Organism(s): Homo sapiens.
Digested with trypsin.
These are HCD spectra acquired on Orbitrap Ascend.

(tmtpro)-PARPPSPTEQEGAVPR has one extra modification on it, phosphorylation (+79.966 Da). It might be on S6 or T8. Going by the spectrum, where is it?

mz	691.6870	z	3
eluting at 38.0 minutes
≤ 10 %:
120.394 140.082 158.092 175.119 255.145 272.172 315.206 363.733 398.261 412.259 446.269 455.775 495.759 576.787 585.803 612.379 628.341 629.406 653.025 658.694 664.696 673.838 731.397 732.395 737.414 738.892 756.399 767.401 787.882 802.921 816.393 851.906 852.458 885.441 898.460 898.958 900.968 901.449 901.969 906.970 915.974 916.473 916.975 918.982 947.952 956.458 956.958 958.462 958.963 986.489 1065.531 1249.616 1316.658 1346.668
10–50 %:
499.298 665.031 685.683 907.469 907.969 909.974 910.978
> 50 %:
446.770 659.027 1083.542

The modification is located at S6, i.e. (tmtpro)-PARPPS(ph)PTEQEGAVPR. The fragment evidence, b6++ at 495.759, y9 at 986.489 and y10 at 1083.542, agrees with S6 but not with T8.

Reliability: confident
Peak labels: 659.027 = parent-H3PO4+++; 446.770 = b6-H3PO4++; 1083.542 = y10; 685.683 = parent-H2O+++; 499.298 = y5; 272.172 = y2; 255.145 = y2-NH3; 756.399 = y7; 612.379 = b3-NH3; 802.921 = b13-H3PO4++; 1065.531 = y10-H2O; 315.206 = b3++; 885.441 = y8; 851.906 = b13++; 901.449 = b14++; 175.119 = y1; 787.882 = b11++; 585.803 = b8-H2O++; 738.892 = b11-H3PO4++; 1346.668 = y13-H3PO4; 412.259 = b5++; 816.393 = b12++; 628.341 = y6; 363.733 = b4++; 1249.616 = y12-H3PO4; 986.489 = y9; 767.401 = b12-H3PO4++; 629.406 = b3; 673.838 = y13-H3PO4++; 158.092 = y1-NH3; 852.458 = b14-H3PO4++; 495.759 = b6++; 576.787 = y11-H3PO4++